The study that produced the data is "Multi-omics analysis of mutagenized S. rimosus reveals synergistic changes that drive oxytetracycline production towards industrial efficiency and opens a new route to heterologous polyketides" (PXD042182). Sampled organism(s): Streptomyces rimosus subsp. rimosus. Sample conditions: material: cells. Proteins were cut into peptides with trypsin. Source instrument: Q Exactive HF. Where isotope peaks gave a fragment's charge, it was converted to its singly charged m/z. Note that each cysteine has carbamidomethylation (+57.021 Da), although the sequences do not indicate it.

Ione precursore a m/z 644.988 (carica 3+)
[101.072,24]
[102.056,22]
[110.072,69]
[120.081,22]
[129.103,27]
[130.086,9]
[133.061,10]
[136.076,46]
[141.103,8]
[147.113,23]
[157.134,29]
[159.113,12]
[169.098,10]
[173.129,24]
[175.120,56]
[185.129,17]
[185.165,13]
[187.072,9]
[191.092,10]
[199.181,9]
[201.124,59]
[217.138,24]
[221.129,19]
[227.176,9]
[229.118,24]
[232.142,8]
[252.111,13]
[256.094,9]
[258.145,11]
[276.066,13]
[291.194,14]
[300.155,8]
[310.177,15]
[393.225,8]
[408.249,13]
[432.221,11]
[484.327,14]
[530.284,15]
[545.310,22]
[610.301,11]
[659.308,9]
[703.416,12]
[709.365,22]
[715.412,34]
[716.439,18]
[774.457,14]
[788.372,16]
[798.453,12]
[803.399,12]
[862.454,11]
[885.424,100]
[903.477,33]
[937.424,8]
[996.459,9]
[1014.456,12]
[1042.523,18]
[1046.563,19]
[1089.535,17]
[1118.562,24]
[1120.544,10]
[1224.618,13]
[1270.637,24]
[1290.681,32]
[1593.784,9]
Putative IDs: {"VSSALHNPLEPEEHFAR": "probable, 90%"}
Mods: none; Chemical formula: C85H129N25O27; Calculated monoisotopic mass: 1931.9490 Da; Matched intensity: 31%; Cleavages seen: 7 of 16; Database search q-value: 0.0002; From protein: Alpha,alpha-trehalose phosphorylase (treP1, A0ABY3Z342); Residues: 187-203; Neutral mass: 1931.942 Da; Stretches of unproven order: V1-N7, P8-L9, F15-A16
Assignments:
[101.072,24] = none
[102.056,22] = immonium E
[110.072,69] = immonium H
[120.081,22] = immonium F
[129.103,27] = none
[130.086,9] = none
[133.061,10] = none
[136.076,46] = none
[141.103,8] = none
[147.113,23] = none
[157.134,29] = none
[159.113,12] = a2
[169.098,10] = b2-H2O
[173.129,24] = none
[175.120,56] = y1
[185.129,17] = none
[185.165,13] = none
[187.072,9] = none
[191.092,10] = none
[199.181,9] = none
[201.124,59] = none
[217.138,24] = none
[221.129,19] = none
[227.176,9] = none
[229.118,24] = none
[232.142,8] = none
[252.111,13] = none
[256.094,9] = none
[258.145,11] = none
[276.066,13] = none
[291.194,14] = none
[300.155,8] = none
[310.177,15] = none
[393.225,8] = y3
[408.249,13] = none
[432.221,11] = none
[484.327,14] = none
[530.284,15] = y4
[545.310,22] = none
[610.301,11] = none
[659.308,9] = none
[703.416,12] = none
[709.365,22] = b7
[715.412,34] = none
[716.439,18] = none
[774.457,14] = none
[788.372,16] = y6
[798.453,12] = none
[803.399,12] = none
[862.454,11] = none
[885.424,100] = y7
[903.477,33] = none
[937.424,8] = none
[996.459,9] = y8-H2O
[1014.456,12] = y8
[1042.523,18] = none
[1046.563,19] = none
[1089.535,17] = none
[1118.562,24] = none
[1120.544,10] = none
[1224.618,13] = y10
[1270.637,24] = none
[1290.681,32] = none
[1593.784,9] = none